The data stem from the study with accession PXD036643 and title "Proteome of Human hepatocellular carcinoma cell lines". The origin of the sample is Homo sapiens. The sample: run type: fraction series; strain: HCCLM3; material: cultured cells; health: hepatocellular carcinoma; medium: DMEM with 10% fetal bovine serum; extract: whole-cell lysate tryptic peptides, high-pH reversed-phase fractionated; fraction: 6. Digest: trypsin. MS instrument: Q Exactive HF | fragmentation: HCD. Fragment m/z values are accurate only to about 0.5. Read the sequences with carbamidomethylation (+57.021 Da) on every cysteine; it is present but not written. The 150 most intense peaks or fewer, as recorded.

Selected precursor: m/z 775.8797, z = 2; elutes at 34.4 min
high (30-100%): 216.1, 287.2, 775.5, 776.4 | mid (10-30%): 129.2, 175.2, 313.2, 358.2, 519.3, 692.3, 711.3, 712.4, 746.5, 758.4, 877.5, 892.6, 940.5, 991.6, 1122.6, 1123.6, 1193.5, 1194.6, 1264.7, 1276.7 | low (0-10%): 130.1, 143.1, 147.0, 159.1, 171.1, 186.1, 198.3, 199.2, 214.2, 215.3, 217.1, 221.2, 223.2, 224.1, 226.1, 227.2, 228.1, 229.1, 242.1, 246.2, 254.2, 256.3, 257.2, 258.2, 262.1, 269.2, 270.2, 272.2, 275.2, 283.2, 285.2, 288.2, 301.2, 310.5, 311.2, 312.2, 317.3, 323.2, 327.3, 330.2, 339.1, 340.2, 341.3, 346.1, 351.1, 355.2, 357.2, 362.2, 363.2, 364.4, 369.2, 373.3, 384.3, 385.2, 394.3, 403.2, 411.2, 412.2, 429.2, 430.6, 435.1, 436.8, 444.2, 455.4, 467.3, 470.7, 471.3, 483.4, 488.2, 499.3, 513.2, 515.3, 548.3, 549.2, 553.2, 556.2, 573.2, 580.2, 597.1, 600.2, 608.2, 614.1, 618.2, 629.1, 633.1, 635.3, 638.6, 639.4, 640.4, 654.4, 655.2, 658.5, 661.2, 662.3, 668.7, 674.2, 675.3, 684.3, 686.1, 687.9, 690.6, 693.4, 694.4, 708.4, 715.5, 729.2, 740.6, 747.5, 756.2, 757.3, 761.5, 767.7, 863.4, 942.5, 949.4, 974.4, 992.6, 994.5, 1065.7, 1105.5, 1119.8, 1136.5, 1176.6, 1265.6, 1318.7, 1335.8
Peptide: TNAAAMNMGR[Methyl]PFQK
Match confidence: strong, 85%
Mods: methylation on R10 | Error: -2.9 ppm | Intensity explained: 33% | Bond coverage: 9 of 13 | Residues whose order the peaks leave open: T1-N2, G9-R10, P11-F12, Q13-K14
Peaks accounted for: 129.2: y1-H2O | 198.3: b2-H2O | 216.1: b2 | 257.2: y2-H2O | 269.2: b3-H2O | 270.2: b3-NH3 | 275.2: y2 | 287.2: b3 | 330.2: a4 | 340.2: b4-H2O | 341.3: b4-NH3 | 358.2: b4 | 411.2: b5-H2O | 412.2: b5-NH3 | 429.2: b5 | 519.3: y4 | 674.2: b7 | 746.5: y6 | 747.5: y6+i | 877.5: y7 | 991.6: y8 | 992.6: y8+i | 1122.6: y9 | 1123.6: y9+i | 1176.6: y10-NH3 | 1193.5: y10 | 1194.6: y10+i | 1264.7: y11 | 1265.6: y11+i | 1276.7: b12 | 1318.7: y12-NH3 | 1335.8: y12